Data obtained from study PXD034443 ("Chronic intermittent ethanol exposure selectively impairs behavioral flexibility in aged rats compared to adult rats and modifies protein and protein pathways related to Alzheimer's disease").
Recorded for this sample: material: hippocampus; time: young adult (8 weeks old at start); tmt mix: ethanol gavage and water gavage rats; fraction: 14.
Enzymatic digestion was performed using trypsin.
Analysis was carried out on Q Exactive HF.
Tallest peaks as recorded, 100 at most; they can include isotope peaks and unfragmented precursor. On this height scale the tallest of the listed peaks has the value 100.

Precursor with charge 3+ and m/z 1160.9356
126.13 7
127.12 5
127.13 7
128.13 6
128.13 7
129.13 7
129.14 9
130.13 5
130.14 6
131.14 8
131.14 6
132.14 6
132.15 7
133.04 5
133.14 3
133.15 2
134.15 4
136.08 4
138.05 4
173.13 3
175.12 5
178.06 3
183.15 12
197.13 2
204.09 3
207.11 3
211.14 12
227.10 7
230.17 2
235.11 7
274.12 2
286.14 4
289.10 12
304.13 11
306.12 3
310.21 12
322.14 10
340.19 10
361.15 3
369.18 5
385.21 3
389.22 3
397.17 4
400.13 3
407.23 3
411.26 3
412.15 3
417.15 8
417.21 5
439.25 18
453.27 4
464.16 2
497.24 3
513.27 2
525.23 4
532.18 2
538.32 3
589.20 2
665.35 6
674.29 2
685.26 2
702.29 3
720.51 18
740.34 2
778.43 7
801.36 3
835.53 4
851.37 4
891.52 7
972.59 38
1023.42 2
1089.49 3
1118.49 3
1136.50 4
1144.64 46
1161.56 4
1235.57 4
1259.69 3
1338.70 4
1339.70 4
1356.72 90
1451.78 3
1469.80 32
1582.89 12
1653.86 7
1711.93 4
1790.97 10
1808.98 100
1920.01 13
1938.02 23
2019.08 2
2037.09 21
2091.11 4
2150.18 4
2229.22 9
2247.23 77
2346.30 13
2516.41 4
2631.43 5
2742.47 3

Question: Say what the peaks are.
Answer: 175.12 = y1 +R, 720.51 = y3 +LK[TMTpro], 835.53 = y4 +D, 972.59 = y5 +H, 1144.64 = y7 +GD, 1356.72 = y9 +PD, 1469.80 = y10 +L, 1582.89 = y11 +I, 1711.93 = y12 +E, 1808.98 = y13 +P, 1938.02 = y14 +E, 2037.09 = y15 +V, 2150.18 = y16 +I, 2247.23 = y17 +P, 2346.30 = y18 +V, 2516.41 = y20 +GI, 235.11 = b2 +YA, 322.14 = b3 +S, 851.37 = b7, 1653.86 = b27++, 1338.70 = y9-H2O, 1339.70 = y9-NH3, 1451.78 = y10-H2O, 1790.97 = y13-H2O, 1920.01 = y14-H2O, 2019.08 = y15-H2O, 2229.22 = y17-H2O, 304.13 = b3-H2O, 417.21 = b4-H2O, 1118.49 = b10-NH3, 207.11 = a2, 183.15 = internal-PI-CO, 197.13 = internal-VP, 211.14 = internal-PI, 227.10 = internal-EP, 274.12 = internal-IC[Carbamidomethyl], 289.10 = internal-C[Carbamidomethyl]Q, 310.21 = internal-IVP, 340.19 = internal-PEI, 361.15 = internal-SIC[Carbamidomethyl], 417.15 = internal-C[Carbamidomethyl]QQ, 439.25 = internal-PIVE, 453.27 = internal-PEIL, 665.35 = internal-PIVEPE, 133.04 = imm C(cam), 136.08 = imm Y, 126.13 = reporter, 127.12 = reporter, 127.13 = reporter, 128.13 = reporter, 128.13 = reporter, 129.13 = reporter, 129.14 = reporter, 130.13 = reporter, 130.14 = reporter, 131.14 = reporter, 131.14 = reporter, 132.14 = reporter, 132.15 = reporter, 133.14 = reporter, 133.15 = reporter, 134.15 = reporter

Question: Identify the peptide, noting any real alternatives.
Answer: YASIC[Carbamidomethyl]QQNGIVPIVEPEILPDGDHDLK[TMTpro]R
Assignment confidence: 0.90
Lower-ranked matches: none

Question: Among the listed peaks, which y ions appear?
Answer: y1, y3, y4, y5, y7, y9, y10, y11, y12, y13, y14, y15, y16, y17, y18 and y20.

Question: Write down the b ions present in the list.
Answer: b2, b3, b7 and b27.

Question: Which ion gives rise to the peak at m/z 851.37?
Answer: The peak at m/z 851.37 belongs to b7, i.e. the first 7 residues (YASICQQ), charge 1+.

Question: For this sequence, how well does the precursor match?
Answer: A theoretical m/z of 1160.9421 puts the error at -5.6 ppm.